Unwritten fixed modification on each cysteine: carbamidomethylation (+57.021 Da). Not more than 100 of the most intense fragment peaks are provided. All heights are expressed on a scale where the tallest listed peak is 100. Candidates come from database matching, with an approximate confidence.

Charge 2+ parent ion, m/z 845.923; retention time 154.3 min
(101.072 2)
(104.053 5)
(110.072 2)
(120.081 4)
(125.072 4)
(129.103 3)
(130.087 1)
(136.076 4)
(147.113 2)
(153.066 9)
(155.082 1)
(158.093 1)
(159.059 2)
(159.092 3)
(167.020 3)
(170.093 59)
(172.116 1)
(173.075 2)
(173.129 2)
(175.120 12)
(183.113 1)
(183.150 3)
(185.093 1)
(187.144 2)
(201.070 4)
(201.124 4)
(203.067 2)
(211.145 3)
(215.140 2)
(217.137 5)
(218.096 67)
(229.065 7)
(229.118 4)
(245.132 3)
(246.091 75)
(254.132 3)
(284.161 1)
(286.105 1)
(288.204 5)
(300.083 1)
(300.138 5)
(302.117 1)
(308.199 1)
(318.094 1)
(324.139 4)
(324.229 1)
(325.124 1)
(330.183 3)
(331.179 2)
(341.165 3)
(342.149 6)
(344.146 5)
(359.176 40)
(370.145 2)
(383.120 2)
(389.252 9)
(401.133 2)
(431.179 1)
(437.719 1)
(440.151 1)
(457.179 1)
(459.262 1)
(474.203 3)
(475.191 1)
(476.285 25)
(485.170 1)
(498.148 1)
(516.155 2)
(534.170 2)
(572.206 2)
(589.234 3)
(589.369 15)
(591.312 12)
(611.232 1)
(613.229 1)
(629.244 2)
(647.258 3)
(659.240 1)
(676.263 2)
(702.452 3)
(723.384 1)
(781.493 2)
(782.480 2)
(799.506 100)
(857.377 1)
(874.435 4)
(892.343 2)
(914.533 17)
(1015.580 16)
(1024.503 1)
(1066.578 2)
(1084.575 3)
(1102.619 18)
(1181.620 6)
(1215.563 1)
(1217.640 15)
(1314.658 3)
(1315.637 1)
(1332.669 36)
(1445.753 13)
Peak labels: y_7 (799.51); b_2 (246.09); a_2 (218.10); b_3 (359.18); y_12 (1332.67); y_4 (476.29); y_10 (1102.62); y_8 (914.53); y_9 (1015.58); y_5 (589.37); y_11 (1217.64); y_13 (1445.75); y_1 (175.12); y_3 (389.25); b_2-NH3 (229.07); b_3-NH3 (342.15); y_2 (288.20); int IDD (344.15); imm. M (104.05); int MI-CO (217.14); int ID (229.12); int LS (201.12); b_4 (474.20); int PI (211.15); int PI-CO (183.15); y_12-H2O (1314.66); b_3-H2O (341.17); y_6 (702.45); b_5 (589.23); int MI (245.13); int LS-CO (173.13); int TI-CO (187.14); a_3 (331.18); y_7-NH3 (782.48); int DS (203.07); y_7-H2O (781.49); b_6 (676.26); b_5-NH3 (572.21); b_8 (892.34); int TI (215.14); int IDDS (431.18); y_1-NH3 (158.09); int LS-H2O (183.11); y_12-NH3 (1315.64); int MIDD (475.19); b_6-NH3 (659.24); b_4-NH3 (457.18); int DDS-H2O (300.08); int DDS (318.09); int PIL (324.23); y_13++ (723.38); y_4-NH3 (459.26); b_11 (1215.56)
Peptide matches: {"NMIDDSTDPILSTIR": "almost certain"}
PTMs: none
Molecular formula: C70H119N19O27S
Monoisotopic mass: 1689.8244 Da
Source protein: Glycogen [starch] synthase, liver (GYS2, P54840)
Protein positions: 447-461
Species: Homo sapiens
Observed mass: 1689.831 Da
Order taken from the database: N1-M2

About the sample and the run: The analysed material came from Homo sapiens. Recorded for this sample: method: Q Exactive, LC-MS/MS. Acquired with HCD fragmentation.